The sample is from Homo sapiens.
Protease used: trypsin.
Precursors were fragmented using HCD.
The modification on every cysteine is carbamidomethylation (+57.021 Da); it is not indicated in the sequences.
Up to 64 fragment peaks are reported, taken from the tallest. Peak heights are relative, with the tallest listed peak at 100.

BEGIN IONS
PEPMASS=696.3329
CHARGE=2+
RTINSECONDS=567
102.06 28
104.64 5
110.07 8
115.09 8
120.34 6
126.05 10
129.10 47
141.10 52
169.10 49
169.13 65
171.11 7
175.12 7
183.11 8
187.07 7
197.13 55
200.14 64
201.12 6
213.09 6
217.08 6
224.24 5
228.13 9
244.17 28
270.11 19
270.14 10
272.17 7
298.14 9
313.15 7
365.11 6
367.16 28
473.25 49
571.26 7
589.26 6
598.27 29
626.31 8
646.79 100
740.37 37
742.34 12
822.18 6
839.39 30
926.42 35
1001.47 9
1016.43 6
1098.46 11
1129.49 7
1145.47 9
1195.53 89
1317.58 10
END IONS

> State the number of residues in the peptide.
It contains 15 residues.

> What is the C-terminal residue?
R, arginine.

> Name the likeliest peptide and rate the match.
VPPGDSPPGN[Deamidated]GSGPR (99%)

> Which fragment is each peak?
a(2) (169.13), y(1) (175.12), b(2) (197.13), int(PGD) (270.11), y(2) (272.17), int(PPGD) (367.16), y(5) (473.25), y(13)-H2O(2+) (589.26), y(13)(2+) (598.27), y(14)(2+) (646.79), y(8) (742.34), y(9) (839.39), y(10) (926.42), y(13) (1195.53)